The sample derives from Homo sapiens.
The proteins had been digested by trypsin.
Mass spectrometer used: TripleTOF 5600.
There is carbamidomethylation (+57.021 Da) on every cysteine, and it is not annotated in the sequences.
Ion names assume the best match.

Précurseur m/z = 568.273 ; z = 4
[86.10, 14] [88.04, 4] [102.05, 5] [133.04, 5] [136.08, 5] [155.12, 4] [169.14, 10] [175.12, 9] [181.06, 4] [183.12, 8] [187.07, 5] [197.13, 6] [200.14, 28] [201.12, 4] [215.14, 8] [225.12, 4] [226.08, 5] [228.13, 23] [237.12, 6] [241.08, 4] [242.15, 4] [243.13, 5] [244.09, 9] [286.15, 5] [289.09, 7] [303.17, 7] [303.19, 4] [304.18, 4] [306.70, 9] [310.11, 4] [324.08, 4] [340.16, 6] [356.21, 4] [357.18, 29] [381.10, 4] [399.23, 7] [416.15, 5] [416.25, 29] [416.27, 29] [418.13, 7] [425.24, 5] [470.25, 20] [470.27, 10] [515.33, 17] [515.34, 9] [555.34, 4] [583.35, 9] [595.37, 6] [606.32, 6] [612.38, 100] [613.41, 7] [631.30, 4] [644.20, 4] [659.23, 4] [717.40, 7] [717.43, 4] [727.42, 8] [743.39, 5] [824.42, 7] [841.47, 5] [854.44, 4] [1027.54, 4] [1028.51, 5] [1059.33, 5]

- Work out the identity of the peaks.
  L/I immonium (86.10), D immonium (88.04), C(cam) immonium (133.04), y1 (175.12), internal-EG (187.07), internal-PV (197.13), a2 (200.14), internal-IE-H2O (225.12), b2 (228.13), internal-LQ (242.15), internal-IE (243.13), internal-EN (244.09), y2-NH3 (286.15), y2 (303.17), y5(2+) (306.70), b3 (357.18), y3 (416.25), internal-DPVL (425.24), b4 (470.25), y4 (515.33), b5 (583.35), y5-NH3 (595.37), y5 (612.38), y6 (727.42), b6 (743.39), y7-NH3 (824.42)

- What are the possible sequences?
  NIELICQENEGENDPVLQR
Match confidence: very high, 99%
Not ruled out: none